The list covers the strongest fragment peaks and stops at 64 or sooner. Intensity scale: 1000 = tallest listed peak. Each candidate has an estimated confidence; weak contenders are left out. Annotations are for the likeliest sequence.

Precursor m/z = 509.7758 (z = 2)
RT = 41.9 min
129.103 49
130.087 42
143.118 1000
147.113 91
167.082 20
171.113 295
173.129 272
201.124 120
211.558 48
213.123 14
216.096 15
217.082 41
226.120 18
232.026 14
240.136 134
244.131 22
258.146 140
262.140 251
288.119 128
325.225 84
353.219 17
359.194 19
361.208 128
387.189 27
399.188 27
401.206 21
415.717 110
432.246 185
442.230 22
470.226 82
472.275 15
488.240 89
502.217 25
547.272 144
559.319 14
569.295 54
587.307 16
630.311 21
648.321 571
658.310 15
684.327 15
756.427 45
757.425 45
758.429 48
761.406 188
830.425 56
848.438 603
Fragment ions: 147.11 is y1 | 262.14 is y2 | 361.21 is y3 | 432.25 is y4 | 547.27 is y5 | 648.32 is y6 | 761.41 is y7 | 848.44 is y8 | 171.11 is b2 | 258.15 is b3 | 472.28 is b5 | 587.31 is b6 | 129.10 is y1-18 | 130.09 is y1-17 | 244.13 is y2-18 | 630.31 is y6-18 | 830.43 is y8-18 | 415.72 is y8-18(2+) | 240.14 is b3-18 | 353.22 is b4-18 | 569.30 is b6-18 | 143.12 is a2 | 173.13 is int(LS-28) | 201.12 is int(LS) | 217.08 is int(TD) | 288.12 is int(TDA) | 387.19 is int(TDAV) | 401.21 is int(LTDA)
Candidate: GLSLTDAVDK (confidence 0.99)
PTMs: none; Theoretical neutral mass: 1017.5342 Da; Error: +2.8 ppm; Explained intensity: 88%; Protein's organism: Brucella abortus; Observed mass: 1017.537 Da; Order taken from the database: G1-L2

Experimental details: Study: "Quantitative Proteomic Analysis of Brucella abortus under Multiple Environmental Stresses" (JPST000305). This sample is of Brucella abortus origin. Sample details: strain: 104-M; material: cells. Digested with trypsin. These spectra were measured on Q Exactive.